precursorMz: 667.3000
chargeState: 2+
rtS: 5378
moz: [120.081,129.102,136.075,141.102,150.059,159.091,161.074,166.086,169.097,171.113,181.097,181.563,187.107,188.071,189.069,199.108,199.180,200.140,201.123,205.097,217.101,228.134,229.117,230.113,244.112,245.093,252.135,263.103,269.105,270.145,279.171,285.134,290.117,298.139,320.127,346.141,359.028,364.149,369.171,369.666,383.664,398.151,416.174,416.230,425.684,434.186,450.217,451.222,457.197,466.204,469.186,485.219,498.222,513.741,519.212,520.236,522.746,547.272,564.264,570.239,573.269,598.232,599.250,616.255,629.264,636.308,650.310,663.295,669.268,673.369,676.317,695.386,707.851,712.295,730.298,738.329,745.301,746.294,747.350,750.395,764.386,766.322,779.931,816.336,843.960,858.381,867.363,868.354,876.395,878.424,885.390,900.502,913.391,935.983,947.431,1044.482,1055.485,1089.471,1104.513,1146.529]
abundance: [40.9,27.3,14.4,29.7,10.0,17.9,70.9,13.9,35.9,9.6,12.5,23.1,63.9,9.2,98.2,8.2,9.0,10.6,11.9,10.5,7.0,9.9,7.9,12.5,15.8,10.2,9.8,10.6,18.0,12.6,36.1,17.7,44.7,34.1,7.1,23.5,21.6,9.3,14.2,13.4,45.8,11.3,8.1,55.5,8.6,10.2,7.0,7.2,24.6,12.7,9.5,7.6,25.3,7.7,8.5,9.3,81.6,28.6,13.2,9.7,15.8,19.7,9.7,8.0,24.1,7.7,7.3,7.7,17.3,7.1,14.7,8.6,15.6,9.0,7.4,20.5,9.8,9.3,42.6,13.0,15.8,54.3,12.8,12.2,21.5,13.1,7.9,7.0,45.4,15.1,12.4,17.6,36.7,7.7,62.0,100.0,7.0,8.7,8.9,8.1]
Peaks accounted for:
y2+	279.171
y3+	416.230
y4+	547.272
y5+	676.317
y6+	747.350
y7+	876.395
y8+	947.431
y9+	1044.482
y9++	522.746
y10++	573.269
b2+	189.069
b3+	290.117
y7-H2O+	858.381
y9-H2O++	513.741
y10-H2O++	564.264
b10-H2O++	519.212
a2+	161.074
TPA-H2O internal	252.135
TPA internal	270.145
PAE internal	298.139
EMH internal	398.151
MHF internal	416.174
AEMH internal	469.186
PAEAE internal	498.222
PAEAEM internal	629.264
imm(F)	120.081
Call: GMTPAEAEMHFL - 99%
Modifications: none | Calculated monoisotopic mass: 1332.5842 Da | Backbone bonds with an ion: 9 of 11 | Taxon: Homo sapiens | Neutral mass: 1332.585 Da

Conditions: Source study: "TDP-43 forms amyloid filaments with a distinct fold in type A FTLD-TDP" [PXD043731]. Organism of origin: Homo sapiens. Enzyme: chymotrypsin. The instrument was Orbitrap Eclipse, and the fragmentation method was HCD.